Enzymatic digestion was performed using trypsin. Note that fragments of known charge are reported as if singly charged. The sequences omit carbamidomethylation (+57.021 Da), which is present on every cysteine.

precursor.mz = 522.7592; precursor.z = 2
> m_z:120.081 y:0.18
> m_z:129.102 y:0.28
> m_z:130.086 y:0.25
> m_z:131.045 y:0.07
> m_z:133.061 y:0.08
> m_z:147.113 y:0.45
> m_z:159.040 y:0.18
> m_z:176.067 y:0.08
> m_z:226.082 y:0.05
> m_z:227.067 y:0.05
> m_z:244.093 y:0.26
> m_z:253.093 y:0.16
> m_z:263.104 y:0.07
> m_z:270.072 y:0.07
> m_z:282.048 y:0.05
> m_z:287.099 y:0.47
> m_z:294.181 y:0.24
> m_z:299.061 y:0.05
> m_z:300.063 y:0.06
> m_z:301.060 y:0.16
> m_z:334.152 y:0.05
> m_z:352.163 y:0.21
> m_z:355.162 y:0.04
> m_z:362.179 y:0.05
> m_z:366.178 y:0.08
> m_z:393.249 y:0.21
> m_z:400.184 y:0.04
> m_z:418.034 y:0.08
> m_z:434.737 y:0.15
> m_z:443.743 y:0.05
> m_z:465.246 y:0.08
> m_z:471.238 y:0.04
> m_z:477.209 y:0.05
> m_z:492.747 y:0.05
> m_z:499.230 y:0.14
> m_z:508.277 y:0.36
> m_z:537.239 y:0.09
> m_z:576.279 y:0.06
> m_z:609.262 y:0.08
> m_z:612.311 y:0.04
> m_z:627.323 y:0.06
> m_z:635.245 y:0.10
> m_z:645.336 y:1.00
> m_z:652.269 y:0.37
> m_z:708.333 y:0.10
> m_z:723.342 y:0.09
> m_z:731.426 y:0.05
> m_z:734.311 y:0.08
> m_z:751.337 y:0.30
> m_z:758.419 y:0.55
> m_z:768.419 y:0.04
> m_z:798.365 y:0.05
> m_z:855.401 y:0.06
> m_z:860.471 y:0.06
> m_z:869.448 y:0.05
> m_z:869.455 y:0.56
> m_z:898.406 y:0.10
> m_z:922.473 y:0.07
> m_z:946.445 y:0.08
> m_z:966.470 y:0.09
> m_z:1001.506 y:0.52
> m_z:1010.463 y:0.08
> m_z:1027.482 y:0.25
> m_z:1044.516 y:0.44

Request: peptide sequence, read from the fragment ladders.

With a charge of 2+, the precursor at m/z 522.7592 amounts to 1043.504 Da as a neutral molecule.

y fragments, read from the C-terminus, starting with one water and one proton (19.018):
y1 147.113: +128.095 = K
y2 294.181: +147.068 = F
y3 393.249: +99.068 = V
y4 508.277: +115.028 = D
y5 645.336: +137.059 = H
y6 758.419: +113.083 = L/I
Last y -> MH+ (whole peptide): 286.09 = an open gap

b series | from N-terminus | start H+ (1.007):
b1 159.040: +158.033 = D with the terminal +43.01
b2 287.099: +128.059 = Q
b3 400.184: +113.085 = L/I
b4 537.239: +137.055 = H
b5 652.269: +115.030 = D
b6 751.337: +99.068 = V
b7 898.406: +147.069 = F
Last b ion to whole peptide (MH+, less water): 128.09 = K

The peptide [Carbamyl]-DQIHDVFK is the match, with a theoretical mass of 1043.504 Da. Note that the steps do not separate L from I.

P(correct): 0.90
Annotated peaks: 645.336 -> y5; 869.455 -> y7-NH3; 758.419 -> y6; 287.099 -> b2; 147.113 -> y1; 1044.516 -> prec; 652.269 -> b5; 508.277 -> y4; 751.337 -> b6; 129.102 -> y1-H2O; 130.086 -> y1-NH3; 294.181 -> y2; 393.249 -> y3; 352.163 -> internal HDV; 120.081 -> Imm-F; 159.040 -> b1; 253.093 -> internal HD; 434.737 -> y7-H2O^2; 499.230 -> internal HDVF; 635.245 -> b5-NH3; 898.406 -> b7; 723.342 -> a6; 537.239 -> b4; 465.246 -> internal IHDV; 366.178 -> internal IHD; 734.311 -> b6-NH3; 131.045 -> a1; 270.072 -> b2-NH3; 627.323 -> y5-H2O; 443.743 -> y7^2; 400.184 -> b3